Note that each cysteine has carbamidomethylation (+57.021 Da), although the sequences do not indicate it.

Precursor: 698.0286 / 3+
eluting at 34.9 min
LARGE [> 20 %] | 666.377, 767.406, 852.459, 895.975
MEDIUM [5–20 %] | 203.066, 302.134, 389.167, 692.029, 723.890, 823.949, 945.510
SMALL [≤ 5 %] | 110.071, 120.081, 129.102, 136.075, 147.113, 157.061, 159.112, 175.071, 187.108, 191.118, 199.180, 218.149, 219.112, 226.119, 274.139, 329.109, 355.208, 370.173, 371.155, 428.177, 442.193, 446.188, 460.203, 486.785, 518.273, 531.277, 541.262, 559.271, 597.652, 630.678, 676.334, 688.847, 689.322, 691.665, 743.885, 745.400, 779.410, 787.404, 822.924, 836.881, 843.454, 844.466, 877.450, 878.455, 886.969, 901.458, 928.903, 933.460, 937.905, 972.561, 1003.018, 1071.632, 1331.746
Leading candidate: SDVSGLSDPYVKVNLYHAK (99%)
Modified residues: none
Formula: C94H146N24O30
Precursor error: +0.1 ppm
Cleavages seen: 16 of 18
Observed mass: 2091.064 Da
Peak labels: immonium H at 110.07, y1-H2O at 129.10, immonium Y at 136.08, y1 at 147.11, internal VS-CO at 159.11, a2 at 175.07, internal VS at 187.11, b2 at 203.07, y2 at 218.15, a3 at 274.14, b3 at 302.13, y3 at 355.21, b4-H2O at 371.16, b4 at 389.17, b5-H2O at 428.18, b5 at 446.19, y8^2 at 486.79, y4 at 518.27, a6 at 531.28, b6-H2O at 541.26, b6 at 559.27, y16^3 at 597.65, y17^3 at 630.68, y11^2 at 666.38, p-H2O^3 at 692.03, y12^2 at 723.89, y6 at 745.40, y13^2 at 767.41, y14^2 at 823.95, y15-H2O^2 at 843.45, y7 at 844.47, y15^2 at 852.46, y16-H2O^2 at 886.97, y16^2 at 895.98, y17^2 at 945.51, y8 at 972.56, y18^2 at 1003.02, y9 at 1071.63, y11 at 1331.75

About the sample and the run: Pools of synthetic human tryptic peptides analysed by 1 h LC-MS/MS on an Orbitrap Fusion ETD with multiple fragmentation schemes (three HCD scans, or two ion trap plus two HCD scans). Recorded for this sample: run type: standard. The peptide ions were fragmented by HCD. Origin: chemical peptide synthesis.